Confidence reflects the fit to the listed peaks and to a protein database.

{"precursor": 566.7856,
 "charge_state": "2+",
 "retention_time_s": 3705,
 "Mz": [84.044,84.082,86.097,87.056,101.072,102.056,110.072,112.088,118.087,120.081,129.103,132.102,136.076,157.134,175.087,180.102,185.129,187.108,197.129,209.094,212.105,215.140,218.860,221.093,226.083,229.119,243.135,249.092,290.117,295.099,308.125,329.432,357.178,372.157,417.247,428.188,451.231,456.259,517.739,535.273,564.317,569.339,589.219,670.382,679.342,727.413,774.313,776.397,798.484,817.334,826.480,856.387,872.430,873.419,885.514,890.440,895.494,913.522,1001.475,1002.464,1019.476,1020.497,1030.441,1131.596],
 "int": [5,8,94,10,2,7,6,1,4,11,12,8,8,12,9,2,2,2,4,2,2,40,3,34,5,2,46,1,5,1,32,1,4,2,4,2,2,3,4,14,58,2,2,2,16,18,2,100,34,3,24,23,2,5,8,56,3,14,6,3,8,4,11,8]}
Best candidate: LENPDFREI
Confidence: 99%
Runners-up: none found
Modified residues: none; Formula: C50H77N13O17; Calculated mass: 1131.5560 Da; Mass error: +0.5 ppm; Matched intensity: 59%; Cleavages seen: 8 of 8; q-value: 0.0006; Organism: Homo sapiens; Residues the ladder does not order: none
Fragment assignments: Imm-E-H2O (84.04) | Imm-L/I (86.10) | Imm-N (87.06) | Imm-E (102.06) | Imm-R-NH3 (112.09) | Imm-F (120.08) | y1+ (132.10) | int(NP) (212.11) | a2+ (215.14) | b2+ (243.14) | b3+ (357.18) | y3+ (417.25) | y4+ (564.32) | y5+ (679.34) | y6+ (776.40) | b7+ (872.43) | y7-NH3+ (873.42) | y7+ (890.44) | b8+ (1001.48) | y8-NH3+ (1002.46) | y8+ (1019.48)

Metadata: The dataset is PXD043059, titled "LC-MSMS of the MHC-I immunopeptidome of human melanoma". The specimen is from Homo sapiens. Recorded for this sample: extract: MHC class I immunoprecipitated peptides. Keep in mind that nobody digested this sample with a protease before measuring it. Acquisition instrument: orbitrap.